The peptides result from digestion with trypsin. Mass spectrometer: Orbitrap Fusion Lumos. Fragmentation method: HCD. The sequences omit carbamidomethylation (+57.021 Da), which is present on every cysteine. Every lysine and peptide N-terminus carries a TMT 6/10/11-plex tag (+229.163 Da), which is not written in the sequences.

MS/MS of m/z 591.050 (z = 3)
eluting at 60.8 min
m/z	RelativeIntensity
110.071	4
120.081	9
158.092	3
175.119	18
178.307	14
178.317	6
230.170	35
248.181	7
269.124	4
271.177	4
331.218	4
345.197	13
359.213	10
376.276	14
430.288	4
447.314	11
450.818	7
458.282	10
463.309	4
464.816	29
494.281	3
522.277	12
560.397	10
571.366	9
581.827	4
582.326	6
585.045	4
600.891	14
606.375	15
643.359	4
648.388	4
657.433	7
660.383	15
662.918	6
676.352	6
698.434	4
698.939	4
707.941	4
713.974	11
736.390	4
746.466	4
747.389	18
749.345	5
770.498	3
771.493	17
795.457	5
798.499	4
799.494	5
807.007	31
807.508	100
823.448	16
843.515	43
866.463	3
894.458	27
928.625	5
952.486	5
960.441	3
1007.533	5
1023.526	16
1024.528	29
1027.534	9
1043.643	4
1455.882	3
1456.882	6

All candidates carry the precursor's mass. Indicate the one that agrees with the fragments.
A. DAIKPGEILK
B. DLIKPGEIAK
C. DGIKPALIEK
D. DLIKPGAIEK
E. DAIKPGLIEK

Choose B, DLIKPGEIAK.

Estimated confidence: near certain, 99%
Interpreted peaks: 843.52 y6; 230.17 whole tag; 464.82 b4²⁺; 606.38 b7²⁺; 600.89 y7²⁺; 376.28 y1; 345.20 b1; 713.97 y9²⁺; 447.31 y2; 458.28 b2; 560.40 y3; 571.37 b3; 657.43 y8²⁺; 662.92 b8²⁺; 928.63 b4; 698.94 b9²⁺ isotope; 698.43 b9²⁺; 746.47 y5; 585.05 precursor-H2O³⁺; 430.29 a2
Likely co-fragmented peptide: EYPGAFIR, charge 2, m/z 591.33; its peaks: 175.12 y1; 522.28 b2; 660.38 y6; 676.35 b4; 747.39 b5; 823.45 y7; 894.46 b6